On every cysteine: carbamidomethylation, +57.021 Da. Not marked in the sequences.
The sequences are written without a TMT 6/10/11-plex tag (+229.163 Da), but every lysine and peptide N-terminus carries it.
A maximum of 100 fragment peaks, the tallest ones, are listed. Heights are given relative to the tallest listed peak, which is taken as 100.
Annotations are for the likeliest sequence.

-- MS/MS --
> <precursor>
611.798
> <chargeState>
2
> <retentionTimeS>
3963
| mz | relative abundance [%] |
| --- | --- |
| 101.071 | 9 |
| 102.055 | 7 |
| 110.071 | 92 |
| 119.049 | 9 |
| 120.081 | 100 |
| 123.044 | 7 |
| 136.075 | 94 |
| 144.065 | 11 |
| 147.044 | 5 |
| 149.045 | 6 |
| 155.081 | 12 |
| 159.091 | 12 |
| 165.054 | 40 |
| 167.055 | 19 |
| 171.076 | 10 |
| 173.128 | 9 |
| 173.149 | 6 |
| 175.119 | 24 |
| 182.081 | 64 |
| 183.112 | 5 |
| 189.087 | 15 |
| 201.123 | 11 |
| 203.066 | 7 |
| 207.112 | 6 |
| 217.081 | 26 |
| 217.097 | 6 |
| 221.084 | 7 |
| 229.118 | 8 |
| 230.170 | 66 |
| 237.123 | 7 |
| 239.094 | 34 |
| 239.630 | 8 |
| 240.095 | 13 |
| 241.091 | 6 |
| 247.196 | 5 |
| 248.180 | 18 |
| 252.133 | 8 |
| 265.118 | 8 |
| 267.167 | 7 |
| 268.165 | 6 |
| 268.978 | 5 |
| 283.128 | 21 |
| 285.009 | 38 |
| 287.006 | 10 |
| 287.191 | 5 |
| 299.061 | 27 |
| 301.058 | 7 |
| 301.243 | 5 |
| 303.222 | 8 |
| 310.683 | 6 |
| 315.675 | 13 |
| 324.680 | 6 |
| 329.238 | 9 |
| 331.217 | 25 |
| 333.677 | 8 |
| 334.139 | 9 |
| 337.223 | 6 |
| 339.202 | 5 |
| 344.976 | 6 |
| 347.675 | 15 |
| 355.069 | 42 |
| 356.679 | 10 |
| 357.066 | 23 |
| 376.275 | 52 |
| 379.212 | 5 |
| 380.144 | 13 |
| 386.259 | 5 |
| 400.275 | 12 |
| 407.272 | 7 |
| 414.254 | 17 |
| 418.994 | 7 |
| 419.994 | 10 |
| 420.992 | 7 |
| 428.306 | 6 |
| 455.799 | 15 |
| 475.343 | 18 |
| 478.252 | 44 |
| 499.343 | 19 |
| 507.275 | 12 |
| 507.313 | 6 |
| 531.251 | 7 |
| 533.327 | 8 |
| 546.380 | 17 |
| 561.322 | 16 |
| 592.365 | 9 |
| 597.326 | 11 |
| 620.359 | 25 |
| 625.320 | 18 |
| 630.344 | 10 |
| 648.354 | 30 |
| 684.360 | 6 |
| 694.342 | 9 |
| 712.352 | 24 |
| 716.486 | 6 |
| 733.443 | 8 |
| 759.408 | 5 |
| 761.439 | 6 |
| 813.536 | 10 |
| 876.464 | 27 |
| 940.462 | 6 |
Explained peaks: 182.08 [y1 +Y], 283.13 [y2 +T], 331.22 [b1 +T], 478.25 [b2 +M[Oxidation]], 625.32 [b3 +F], 712.35 [b4 +S], 940.46 [b6 +LD], 265.12 [y2-18], 380.14 [y3-18], 414.25 [b2-64], 561.32 [b3-64], 648.35 [b4-64], 694.34 [b4-18], 761.44 [b5-64], 876.46 [b6-64], 303.22 [a1], 597.33 [a3], 684.36 [a4], 120.08 [immonium F], 136.08 [immonium Y], 230.17 [tag ion]
Best candidate: TM[Oxidation]FSLDTY
Confidence in the match: 0.99
Other candidates: none close
Molecular formula: C52[13C]4H84N9[15N]O18S
Explained intensity: 37%
Bond coverage: 6 of 7
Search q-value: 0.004
Protein's organism: Homo sapiens
Neutral mass: 1221.581 Da
Order not fixed by the main ion series: L5-D6

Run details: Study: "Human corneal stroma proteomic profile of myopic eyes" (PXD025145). Species of origin: Homo sapiens. The sample: run type: fraction series; material: corneal stroma tissue (surgical lenticule); clinical group: myopia; tmt channels: low myopia (3 pools) and high myopia (3 pools); fraction: fraction 8. The digest was prepared with trypsin. Note that the data were acquired on Q Exactive with HCD fragmentation.